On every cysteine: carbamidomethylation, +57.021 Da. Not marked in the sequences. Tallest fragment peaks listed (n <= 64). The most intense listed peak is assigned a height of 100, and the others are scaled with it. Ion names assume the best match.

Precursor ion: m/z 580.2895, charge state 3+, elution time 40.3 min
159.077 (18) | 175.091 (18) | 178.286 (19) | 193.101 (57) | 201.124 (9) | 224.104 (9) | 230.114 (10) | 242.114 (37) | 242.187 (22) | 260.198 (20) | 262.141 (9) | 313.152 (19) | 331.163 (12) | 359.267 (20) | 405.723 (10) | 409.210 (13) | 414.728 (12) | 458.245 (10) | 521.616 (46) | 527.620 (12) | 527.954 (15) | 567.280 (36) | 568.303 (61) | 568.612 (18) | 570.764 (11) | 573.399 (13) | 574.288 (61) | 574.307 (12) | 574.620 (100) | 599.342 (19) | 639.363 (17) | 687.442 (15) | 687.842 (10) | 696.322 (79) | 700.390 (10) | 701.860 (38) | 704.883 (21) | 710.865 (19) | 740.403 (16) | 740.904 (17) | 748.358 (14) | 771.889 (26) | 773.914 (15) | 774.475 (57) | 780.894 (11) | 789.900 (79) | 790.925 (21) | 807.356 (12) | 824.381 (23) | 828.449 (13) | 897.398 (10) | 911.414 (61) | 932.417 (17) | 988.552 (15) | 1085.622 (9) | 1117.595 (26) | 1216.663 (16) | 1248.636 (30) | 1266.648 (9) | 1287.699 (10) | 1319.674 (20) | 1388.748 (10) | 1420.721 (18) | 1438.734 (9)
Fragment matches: nothing assigned
Sequence: none found

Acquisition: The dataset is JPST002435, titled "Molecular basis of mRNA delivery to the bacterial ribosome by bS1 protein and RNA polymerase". The biological source of the sample is Escherichia coli. The sample: fraction: peptide SEC fraction 10. Enzymatic digestion was performed using trypsin. Recorded with HCD fragmentation (instrument: Orbitrap Fusion Lumos).